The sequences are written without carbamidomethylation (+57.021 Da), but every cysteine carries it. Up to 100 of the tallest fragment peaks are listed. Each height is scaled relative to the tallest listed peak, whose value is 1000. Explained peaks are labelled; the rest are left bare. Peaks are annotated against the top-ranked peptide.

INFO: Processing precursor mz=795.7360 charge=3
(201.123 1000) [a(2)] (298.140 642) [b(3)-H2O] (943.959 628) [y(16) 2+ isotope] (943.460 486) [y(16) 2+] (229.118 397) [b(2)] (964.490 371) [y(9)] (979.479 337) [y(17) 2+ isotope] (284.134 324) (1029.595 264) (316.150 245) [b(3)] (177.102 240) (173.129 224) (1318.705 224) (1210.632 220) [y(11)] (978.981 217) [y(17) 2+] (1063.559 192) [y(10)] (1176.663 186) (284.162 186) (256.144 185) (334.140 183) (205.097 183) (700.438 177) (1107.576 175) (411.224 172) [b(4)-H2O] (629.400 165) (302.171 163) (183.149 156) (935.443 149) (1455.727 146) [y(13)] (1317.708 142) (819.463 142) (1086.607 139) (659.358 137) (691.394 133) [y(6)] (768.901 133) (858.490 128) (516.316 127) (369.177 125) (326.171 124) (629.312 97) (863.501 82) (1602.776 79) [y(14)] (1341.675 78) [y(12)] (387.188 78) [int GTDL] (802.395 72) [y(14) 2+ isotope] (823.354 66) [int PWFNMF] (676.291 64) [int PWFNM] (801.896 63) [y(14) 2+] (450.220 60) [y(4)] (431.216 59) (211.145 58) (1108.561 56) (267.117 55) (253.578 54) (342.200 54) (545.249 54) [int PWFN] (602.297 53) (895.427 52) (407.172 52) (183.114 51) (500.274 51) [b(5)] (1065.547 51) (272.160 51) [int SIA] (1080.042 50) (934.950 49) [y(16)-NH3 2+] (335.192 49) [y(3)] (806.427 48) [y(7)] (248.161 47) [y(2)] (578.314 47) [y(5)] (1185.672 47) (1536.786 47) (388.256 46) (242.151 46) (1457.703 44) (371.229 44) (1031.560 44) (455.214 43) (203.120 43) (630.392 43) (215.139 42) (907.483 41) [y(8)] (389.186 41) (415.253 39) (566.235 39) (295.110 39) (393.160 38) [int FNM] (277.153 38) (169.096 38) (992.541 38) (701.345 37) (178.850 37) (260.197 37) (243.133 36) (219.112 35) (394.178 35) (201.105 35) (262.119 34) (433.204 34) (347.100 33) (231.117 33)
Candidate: DLSIAPWFNMFVGTDLKDSTK
Assignment confidence: highly likely
Modifications: none; Calculated monoisotopic mass: 2384.1722 Da; Share of listed intensity explained: 49%; Neutral mass: 2384.186 Da; Order taken from the database: D1-L2, P6-W7, T20-K21

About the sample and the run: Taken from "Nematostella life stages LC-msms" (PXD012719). The origin of the sample is Nematostella vectensis. Protease for the digest: trypsin. Mass spectrometer Q Exactive, fragmentation HCD.